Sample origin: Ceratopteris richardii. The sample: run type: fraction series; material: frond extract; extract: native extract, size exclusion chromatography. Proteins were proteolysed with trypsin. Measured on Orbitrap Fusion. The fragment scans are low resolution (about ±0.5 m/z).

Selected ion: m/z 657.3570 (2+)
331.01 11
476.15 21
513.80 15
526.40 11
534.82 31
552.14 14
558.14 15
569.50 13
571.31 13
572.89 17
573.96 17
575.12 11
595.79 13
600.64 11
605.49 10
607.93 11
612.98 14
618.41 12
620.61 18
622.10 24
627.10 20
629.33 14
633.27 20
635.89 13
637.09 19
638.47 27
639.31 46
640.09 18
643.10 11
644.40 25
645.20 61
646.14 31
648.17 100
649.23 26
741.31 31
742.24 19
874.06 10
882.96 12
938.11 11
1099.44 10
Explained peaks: 331.01: y(3); 644.40: y(6); 741.31: y(7); 1099.44: y(10); 600.64: y(11) 2+; 648.17: parent-H2O 2+
Peptide: ITDENPSLIVGR [90%]
PTMs: none | Calculated mass: 1312.6987 Da | Backbone bonds with an ion: 5 of 11 | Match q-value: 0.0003 | Protein: Cupin type-2 domain-containing protein (KP509_29G086500, A0A8T2RBC1) | Position in protein: 187-198 | Species: Ceratopteris richardii | Order taken from the database: D3-N5, S7-I9, V10-R12